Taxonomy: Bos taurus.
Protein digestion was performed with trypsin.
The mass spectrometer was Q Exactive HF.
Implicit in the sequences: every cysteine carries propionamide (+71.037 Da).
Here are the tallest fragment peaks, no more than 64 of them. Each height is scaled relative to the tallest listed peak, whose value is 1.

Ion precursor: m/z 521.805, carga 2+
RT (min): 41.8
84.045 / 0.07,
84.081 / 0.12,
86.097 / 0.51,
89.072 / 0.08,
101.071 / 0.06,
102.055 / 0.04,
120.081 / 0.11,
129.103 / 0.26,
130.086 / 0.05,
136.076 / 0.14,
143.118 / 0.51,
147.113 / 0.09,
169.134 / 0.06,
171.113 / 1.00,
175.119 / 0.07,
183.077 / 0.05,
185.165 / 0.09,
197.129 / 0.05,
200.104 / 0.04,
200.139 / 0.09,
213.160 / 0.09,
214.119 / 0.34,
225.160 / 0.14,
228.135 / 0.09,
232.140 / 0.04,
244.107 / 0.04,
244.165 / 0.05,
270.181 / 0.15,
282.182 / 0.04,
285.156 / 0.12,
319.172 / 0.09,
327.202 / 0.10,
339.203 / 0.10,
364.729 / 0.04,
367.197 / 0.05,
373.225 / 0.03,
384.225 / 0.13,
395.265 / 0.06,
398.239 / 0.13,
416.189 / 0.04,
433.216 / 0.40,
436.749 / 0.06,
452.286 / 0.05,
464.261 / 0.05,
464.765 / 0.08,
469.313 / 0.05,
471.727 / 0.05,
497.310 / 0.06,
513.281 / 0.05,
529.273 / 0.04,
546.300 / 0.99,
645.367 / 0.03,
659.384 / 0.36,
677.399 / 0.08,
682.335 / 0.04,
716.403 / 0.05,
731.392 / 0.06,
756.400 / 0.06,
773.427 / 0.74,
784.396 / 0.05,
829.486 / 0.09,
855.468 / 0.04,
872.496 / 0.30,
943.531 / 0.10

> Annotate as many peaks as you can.
175.119: y1+ | 232.140: y2+ | 319.172: y3+ | 433.216: y4+ | 546.300: y5+ | 659.384: y6+ | 773.427: y7+ | 872.496: y8+ | 436.749: y8++ | 943.531: y9+ | 171.113: b2+ | 270.181: b3+ | 384.225: b4+ | 497.310: b5+ | 416.189: y4-NH3+ | 529.273: y5-NH3+ | 756.400: y7-NH3+ | 855.468: y8-NH3+ | 367.197: b4-NH3+ | 143.118: a2+ | 469.313: a5+ | 200.139: int(NI-CO) | 214.119: int(VN) | 228.135: int(NI) | 285.156: int(AVN) | 327.202: int(VNI) | 398.239: int(AVNI) | 86.097: Imm-L/I

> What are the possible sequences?
VAVNILNSGR, very high

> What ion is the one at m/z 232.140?
m/z 232.140 represents y2+, namely the last 2 residues (GR), charge 1+.

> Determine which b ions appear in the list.
b2, b3, b4 and b5.

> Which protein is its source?
Complex I assembly factor ACAD9, mitochondrial (ACAD9, A0A3Q1MP25), residues 294 to 303.